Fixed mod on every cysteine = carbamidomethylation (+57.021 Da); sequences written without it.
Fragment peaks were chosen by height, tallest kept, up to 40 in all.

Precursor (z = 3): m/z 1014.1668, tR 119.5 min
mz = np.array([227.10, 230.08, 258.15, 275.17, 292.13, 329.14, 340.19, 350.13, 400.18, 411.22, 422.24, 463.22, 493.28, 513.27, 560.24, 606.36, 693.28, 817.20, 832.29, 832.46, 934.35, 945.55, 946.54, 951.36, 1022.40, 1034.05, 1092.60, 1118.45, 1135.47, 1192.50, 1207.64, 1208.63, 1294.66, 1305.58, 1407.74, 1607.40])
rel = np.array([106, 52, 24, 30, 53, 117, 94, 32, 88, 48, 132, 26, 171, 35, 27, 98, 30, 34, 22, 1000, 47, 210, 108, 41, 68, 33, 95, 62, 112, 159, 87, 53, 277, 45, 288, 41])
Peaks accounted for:
- y(2) +QK, 275.17
- y(3) +F, 422.24
- y(4) +A, 493.28
- y(5) +I, 606.36
- y(7) +PE, 832.46
- y(8) +L, 945.55
- y(9) +F, 1092.60
- y(10) +D, 1207.64
- y(11) +S, 1294.66
- y(12) +L, 1407.74
- b(2) +YQ, 292.13
- b(6), 693.28
- b(8) +EE, 951.36
- b(9) +A, 1022.40
- b(10) +L, 1135.47
- b(11) +G, 1192.50
- b(12) +I, 1305.58
- y(2)-NH3, 258.15
- b(5)-H2O, 560.24
- b(8)-NH3, 934.35
- b(10)-NH3, 1118.45
- int PE, 227.10
- int ND, 230.08
- int NDV, 329.14
- int LPE, 340.19
- int SDF, 350.13
- int GIND, 400.18
- int PEIA, 411.22
- int LSDF, 463.22
Candidate peptides:
#1 YQNTADEEALGINDVLSDFLPEIAFQK (0.99)
PTMs: none
Molecular formula: C136H206N32O47
Calculated monoisotopic mass: 3039.4713 Da
Explained intensity: 92%
Bond coverage: 17 of 26
Protein's organism: Sordaria macrospora
Neutral mass: 3039.479 Da
Residues whose order the peaks leave open: Y1-Q2, N3-D6, N13-V15, P21-E22, Q26-K27

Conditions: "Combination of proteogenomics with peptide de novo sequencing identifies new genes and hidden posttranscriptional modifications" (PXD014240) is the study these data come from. Biological source: Sordaria macrospora. Sample details: strain: R19027 (wild type); genotype: wild type; genome: PRJNA391581; material: mycelium; time: 7 days; medium: BMM liquid medium; method: trypsin digestion, pH 8. Digestion: trypsin.